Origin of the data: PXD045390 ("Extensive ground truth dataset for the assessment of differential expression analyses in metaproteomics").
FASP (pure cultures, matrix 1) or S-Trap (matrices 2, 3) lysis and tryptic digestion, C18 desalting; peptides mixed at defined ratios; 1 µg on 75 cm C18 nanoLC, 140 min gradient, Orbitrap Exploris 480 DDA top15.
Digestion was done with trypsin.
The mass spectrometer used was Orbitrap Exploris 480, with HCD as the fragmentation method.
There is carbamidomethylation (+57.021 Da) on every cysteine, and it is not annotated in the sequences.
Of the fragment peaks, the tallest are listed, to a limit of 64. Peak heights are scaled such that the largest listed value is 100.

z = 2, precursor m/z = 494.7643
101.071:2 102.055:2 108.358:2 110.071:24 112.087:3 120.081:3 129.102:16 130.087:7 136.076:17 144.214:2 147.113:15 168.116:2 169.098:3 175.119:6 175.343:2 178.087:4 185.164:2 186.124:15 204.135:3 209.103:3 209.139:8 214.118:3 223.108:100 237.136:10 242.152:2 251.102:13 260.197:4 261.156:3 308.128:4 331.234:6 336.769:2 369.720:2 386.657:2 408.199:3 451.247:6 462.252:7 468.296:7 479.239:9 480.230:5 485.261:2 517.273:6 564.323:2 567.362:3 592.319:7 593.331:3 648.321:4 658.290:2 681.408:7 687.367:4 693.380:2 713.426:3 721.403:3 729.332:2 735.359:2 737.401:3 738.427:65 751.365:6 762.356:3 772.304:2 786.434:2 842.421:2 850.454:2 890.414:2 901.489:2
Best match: SYGNVHALK
Match confidence: confident, 99%
Close rivals: nothing close
Chemical formula: C44H69N13O13
Monoisotopic mass: 987.5138 Da
Precursor mass error: +0.3 ppm
Explained intensity: 74%
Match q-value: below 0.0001
Observed mass: 987.514 Da
Order not fixed by the main ion series: none
Labelled peaks: 110.071: imm H; 129.102: y1-H2O; 130.087: y1-NH3; 136.076: imm Y; 147.113: y1; 186.124: NV-CO internal; 209.103: HA internal; 209.139: VH-CO internal; 214.118: NV internal; 223.108: a2; 237.136: VH internal; 251.102: b2; 260.197: y2; 308.128: b3; 331.234: y3; 369.720: y7++; 408.199: GNVH internal; 451.247: y8++; 468.296: y4; 567.362: y5; 658.290: b6; 681.408: y6; 721.403: y7-NH3; 729.332: b7; 738.427: y7; 842.421: b8; 901.489: y8